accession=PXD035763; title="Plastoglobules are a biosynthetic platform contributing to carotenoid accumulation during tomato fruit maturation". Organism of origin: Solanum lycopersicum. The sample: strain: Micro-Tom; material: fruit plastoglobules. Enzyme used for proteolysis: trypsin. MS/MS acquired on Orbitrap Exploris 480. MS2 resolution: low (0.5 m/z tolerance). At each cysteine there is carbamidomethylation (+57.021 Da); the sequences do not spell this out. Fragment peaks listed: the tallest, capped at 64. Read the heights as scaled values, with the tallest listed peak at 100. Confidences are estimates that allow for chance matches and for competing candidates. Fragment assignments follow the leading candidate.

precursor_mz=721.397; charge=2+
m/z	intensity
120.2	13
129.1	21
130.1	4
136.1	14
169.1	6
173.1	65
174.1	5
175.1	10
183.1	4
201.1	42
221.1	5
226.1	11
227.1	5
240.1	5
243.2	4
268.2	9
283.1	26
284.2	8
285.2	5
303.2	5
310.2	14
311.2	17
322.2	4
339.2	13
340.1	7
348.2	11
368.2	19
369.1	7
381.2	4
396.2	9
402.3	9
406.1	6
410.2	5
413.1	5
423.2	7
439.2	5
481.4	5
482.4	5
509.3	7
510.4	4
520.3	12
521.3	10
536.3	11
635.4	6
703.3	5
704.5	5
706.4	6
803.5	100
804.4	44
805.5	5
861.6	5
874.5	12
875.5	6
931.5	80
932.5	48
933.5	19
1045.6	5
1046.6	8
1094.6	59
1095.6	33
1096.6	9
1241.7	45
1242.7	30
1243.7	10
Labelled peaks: 803.5 = y7 | 931.5 = y9 | 173.1 = a2 | 1094.6 = y10 | 932.5 = y9 isotope | 1241.7 = y11 | 804.4 = y7 isotope | 201.1 = b2 | 1095.6 = y10 isotope | 1242.7 = y11 isotope | 136.1 = Y immonium | 120.2 = F immonium | 874.5 = y8 | 536.3 = y4 | 348.2 = b3 | 175.1 = y1 | 402.3 = y7^2+ | 423.2 = y3 | 875.5 = y8 isotope | 635.4 = y5 | 706.4 = y6 | 406.1 = y3-NH3 | 183.1 = b2-H2O | 322.2 = y2
ID: TVFYGAPAVITFR
Chance of being right: 0.99
Modifications: none
Chemical formula: C70H104N16O17
Monoisotopic mass: 1440.7765 Da
Explained intensity: 66%
Cleavages seen: 11 of 12
Neutral mass: 1440.779 Da